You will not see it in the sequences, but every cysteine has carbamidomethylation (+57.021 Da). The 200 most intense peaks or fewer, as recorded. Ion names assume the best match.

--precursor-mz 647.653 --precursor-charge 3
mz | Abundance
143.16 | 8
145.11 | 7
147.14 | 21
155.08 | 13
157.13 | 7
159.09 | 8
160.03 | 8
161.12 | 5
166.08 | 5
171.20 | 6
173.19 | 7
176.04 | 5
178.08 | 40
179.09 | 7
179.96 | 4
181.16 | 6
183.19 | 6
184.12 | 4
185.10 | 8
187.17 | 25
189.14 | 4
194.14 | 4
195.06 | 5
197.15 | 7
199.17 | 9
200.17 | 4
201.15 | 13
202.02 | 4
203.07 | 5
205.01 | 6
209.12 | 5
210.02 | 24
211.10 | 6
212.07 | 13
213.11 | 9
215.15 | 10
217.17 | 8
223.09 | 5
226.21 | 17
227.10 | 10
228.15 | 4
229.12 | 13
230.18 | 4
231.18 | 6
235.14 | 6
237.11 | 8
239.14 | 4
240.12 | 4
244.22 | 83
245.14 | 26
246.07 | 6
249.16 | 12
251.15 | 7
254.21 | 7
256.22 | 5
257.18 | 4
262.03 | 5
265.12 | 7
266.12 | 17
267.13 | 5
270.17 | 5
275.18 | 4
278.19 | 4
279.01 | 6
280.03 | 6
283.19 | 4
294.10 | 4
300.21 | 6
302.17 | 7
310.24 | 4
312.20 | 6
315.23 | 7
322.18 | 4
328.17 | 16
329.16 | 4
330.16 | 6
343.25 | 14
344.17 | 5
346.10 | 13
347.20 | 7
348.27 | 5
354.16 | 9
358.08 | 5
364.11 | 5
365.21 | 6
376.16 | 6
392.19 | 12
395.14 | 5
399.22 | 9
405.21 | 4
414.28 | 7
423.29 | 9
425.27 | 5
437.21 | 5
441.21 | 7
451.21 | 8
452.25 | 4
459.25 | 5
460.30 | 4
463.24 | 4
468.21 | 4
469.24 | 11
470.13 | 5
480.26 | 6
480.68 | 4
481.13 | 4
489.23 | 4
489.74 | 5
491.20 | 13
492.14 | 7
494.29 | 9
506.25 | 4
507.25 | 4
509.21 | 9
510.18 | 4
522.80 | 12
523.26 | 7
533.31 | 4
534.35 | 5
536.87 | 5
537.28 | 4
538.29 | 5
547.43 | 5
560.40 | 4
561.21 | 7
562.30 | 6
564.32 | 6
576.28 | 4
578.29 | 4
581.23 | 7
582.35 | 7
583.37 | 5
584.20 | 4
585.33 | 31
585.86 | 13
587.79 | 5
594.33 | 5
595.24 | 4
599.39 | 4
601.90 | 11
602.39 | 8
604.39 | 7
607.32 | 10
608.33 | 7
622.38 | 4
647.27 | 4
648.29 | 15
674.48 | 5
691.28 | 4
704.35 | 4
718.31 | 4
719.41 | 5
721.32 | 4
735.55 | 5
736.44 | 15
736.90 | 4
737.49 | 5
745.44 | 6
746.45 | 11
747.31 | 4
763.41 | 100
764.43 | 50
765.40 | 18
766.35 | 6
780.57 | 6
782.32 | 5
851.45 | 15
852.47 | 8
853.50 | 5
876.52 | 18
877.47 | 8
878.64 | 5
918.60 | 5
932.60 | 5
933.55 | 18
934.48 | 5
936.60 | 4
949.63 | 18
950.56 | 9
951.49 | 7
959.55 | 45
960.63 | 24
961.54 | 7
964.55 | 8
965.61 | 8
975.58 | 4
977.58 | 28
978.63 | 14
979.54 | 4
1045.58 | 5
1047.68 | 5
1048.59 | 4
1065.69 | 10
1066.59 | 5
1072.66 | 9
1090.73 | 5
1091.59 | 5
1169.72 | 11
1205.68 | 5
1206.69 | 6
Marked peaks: 147.14 = y1 +K, 244.22 = y2 +P, 343.25 = y3 +V, 607.32 = y5 +TY, 736.44 = y6 +E, 851.45 = y7 +D, 964.55 = y8 +L, 1065.69 = y9 +T, 254.21 = b2 +RP, 414.28 = b3 +C, 763.41 = b6 +FSD, 876.52 = b7 +L, 977.58 = b8 +T, 1205.68 = b10 +LD, 959.55 = b8-H2O, 226.21 = a2 or y2-H2O, 852.47 = y7 13C, 877.47 = b7 13C, 960.63 = b8-H2O 13C, 978.63 = b8 13C, 1066.59 = y9 13C
Best candidate: RPCFSDLTLDETYVPK
ID confidence: 0.99
Monoisotopic mass: 1939.9350 Da
Observed mass: 1939.937 Da
Stretches of unproven order: R1-P2, F4-D6, T12-Y13

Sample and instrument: Enzyme used for proteolysis: trypsin. Fragmentation = HCD. The fragment scans are low resolution (about ±0.5 m/z).